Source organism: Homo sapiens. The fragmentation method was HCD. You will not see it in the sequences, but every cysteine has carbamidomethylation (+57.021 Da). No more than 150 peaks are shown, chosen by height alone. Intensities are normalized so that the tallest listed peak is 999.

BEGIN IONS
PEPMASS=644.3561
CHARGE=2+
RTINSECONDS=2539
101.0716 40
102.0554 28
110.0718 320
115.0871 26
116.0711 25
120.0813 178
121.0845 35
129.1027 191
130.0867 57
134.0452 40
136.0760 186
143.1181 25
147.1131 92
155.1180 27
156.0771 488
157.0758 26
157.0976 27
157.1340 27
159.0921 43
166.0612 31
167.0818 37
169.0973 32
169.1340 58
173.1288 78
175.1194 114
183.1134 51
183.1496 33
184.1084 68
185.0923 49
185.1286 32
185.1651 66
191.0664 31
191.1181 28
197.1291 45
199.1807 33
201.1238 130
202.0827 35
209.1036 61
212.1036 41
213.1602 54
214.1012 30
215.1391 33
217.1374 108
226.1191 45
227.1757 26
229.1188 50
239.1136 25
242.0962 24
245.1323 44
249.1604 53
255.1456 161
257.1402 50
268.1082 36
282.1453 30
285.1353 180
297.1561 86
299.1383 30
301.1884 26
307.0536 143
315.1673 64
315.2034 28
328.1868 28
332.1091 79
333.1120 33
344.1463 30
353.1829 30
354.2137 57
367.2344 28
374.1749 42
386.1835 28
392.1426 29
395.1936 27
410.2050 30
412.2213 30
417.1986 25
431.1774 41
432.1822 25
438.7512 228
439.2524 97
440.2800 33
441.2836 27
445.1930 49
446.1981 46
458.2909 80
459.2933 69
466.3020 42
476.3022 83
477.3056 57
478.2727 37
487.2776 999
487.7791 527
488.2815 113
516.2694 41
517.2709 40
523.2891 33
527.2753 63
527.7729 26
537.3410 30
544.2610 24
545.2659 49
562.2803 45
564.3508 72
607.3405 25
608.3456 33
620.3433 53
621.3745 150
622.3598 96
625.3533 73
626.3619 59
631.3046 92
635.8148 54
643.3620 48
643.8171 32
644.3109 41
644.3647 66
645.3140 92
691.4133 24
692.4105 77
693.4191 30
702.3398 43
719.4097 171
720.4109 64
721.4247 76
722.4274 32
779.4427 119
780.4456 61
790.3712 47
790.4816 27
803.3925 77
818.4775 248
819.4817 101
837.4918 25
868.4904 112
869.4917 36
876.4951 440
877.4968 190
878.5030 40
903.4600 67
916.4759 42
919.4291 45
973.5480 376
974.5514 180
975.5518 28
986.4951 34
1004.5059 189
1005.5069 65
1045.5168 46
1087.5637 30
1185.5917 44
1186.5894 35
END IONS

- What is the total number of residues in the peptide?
  Its length is 13 residues.

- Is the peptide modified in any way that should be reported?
  No, none.

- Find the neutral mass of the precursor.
  That works out to 1286.698 Da: (m/z − 1.00728) × 2.

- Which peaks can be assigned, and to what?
  156.0771  y1 +H
255.1456  y2 +V
354.2137  y3 +V
564.3508  y5 +PI
621.3745  y6 +G
692.4105  y7 +A
779.4427  y8 +S
876.4951  y9 +P
438.7512  y9++
973.5480  y10 +P
487.2776  y10++
201.1238  b2 +LS
315.1673  b3 +N
412.2213  b4 +P
478.2727  y10-H2O++
183.1134  b2-H2O
297.1561  b3-H2O
395.1936  b4-NH3
173.1288  a2
157.0976  int PS-CO
167.0818  int PS-H2O
184.1084  int NP-CO
185.0923  int PS
185.1651  int IV-CO
202.0827  int SN
212.1036  int NP
213.1602  int IV
226.1191  int AGP
282.1453  int PPS
299.1383  int SNP
353.1829  int PPSA
367.2344  int GPIV
410.2050  int PPSAG
523.2891  int PSAGPI
110.0718  immonium H
439.2524  y9++ 13C
487.7791  y10++ 13C
488.2815  y10++ 13C2
693.4191  y7 13C
780.4456  y8 13C
877.4968  y9 13C
878.5030  y9 13C2
974.5514  y10 13C
975.5518  y10 13C2

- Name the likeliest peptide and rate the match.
  LSNPPSAGPIVVH [99%]

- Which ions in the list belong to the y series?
  y1, y2, y3, y5, y6, y7, y8, y9 and y10.

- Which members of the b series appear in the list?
  b2, b3 and b4.